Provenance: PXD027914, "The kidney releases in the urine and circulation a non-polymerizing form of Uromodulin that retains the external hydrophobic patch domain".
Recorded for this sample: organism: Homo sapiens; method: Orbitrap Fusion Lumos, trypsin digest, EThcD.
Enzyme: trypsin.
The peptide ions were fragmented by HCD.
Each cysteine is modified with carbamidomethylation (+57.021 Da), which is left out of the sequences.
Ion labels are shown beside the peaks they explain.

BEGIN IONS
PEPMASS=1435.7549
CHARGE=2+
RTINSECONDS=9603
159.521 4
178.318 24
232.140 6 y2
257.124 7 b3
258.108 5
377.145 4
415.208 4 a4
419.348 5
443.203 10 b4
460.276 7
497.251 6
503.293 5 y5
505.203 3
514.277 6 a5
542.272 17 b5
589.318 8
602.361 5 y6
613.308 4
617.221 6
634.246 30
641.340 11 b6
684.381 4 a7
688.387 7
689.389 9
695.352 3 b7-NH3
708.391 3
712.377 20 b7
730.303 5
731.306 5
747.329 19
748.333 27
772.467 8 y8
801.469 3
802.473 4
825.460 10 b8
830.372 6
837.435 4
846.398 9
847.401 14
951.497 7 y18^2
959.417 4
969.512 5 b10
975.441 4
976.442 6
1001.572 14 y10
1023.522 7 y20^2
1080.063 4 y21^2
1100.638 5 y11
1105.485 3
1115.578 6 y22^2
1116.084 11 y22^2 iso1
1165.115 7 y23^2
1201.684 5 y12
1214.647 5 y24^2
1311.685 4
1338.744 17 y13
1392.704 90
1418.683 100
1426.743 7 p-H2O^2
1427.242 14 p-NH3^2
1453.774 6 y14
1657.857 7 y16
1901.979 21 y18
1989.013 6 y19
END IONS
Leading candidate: AGQWVVAIGSPFGFDHTVTQGIVSAIGR - 0.99
Chemical formula: C131H200N36O37 | Mass error: +2.7 ppm | Bonds covered: 18 of 27 | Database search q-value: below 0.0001